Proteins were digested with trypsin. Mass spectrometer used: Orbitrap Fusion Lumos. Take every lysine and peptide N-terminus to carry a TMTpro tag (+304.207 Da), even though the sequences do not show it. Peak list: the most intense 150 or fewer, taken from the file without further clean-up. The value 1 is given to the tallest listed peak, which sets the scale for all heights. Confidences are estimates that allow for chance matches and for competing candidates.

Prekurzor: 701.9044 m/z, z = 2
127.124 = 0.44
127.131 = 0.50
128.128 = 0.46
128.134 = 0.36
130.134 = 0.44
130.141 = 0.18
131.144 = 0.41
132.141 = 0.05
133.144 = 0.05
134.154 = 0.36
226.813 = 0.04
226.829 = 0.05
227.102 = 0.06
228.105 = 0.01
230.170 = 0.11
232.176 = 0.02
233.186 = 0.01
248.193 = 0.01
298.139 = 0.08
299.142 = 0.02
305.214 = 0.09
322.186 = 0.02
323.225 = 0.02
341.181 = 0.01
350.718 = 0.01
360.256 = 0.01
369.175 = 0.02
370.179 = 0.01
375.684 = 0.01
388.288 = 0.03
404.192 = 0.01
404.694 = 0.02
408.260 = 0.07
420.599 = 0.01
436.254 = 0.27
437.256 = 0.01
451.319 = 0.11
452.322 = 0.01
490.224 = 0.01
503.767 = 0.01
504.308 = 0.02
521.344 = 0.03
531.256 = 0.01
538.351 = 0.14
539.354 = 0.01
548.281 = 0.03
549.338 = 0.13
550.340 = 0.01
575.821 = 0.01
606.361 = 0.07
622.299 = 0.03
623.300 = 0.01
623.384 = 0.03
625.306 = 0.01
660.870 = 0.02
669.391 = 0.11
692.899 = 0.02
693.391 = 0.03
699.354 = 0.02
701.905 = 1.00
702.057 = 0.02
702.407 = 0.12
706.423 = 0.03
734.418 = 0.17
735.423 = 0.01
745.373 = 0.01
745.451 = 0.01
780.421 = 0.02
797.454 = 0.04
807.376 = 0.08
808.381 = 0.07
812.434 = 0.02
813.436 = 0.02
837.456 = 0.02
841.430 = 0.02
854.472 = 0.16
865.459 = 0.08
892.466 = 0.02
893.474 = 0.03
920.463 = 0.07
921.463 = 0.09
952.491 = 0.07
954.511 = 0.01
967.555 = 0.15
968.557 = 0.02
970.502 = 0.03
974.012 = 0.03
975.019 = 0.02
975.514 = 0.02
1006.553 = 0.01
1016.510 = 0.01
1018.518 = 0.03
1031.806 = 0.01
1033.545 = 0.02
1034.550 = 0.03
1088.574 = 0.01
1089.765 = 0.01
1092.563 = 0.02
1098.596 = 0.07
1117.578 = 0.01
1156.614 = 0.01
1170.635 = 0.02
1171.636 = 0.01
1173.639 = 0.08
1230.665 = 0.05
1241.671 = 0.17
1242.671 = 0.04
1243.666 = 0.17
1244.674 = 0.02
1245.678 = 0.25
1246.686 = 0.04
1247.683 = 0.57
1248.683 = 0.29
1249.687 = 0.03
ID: MLGQMSK
Certainty: 0.99
Other candidates: none
Theoretical neutral mass: 1401.7969 Da
Explained intensity: 65%
Cleavages seen: 6 of 6
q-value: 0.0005
Neutral mass: 1401.794 Da
Stretches of unproven order: none
Assigned peaks: 127.124 is reporter ion; 127.131 is reporter ion; 128.128 is reporter ion; 128.134 is reporter ion; 130.134 is reporter ion; 130.141 is reporter ion; 131.144 is reporter ion; 132.141 is reporter ion; 133.144 is reporter ion; 134.154 is reporter ion; 305.214 is whole tag; 408.260 is a1; 436.254 is b1; 437.256 is b1 iso1; 451.319 is y1; 452.322 is y1 iso1; 521.344 is a2; 538.351 is y2; 539.354 is y2 iso1; 549.338 is b2; 550.340 is b2 iso1; 606.361 is b3; 669.391 is y3; 692.899 is p-H2O 2+; 693.391 is p-NH3 2+; 701.905 is p 2+; 702.407 is p 2+ iso1; 706.423 is a4; 734.418 is b4; 735.423 is b4 iso1; 780.421 is y4-NH3; 797.454 is y4; 854.472 is y5; 865.459 is b5; 952.491 is b6; 967.555 is y6; 968.557 is y6 iso1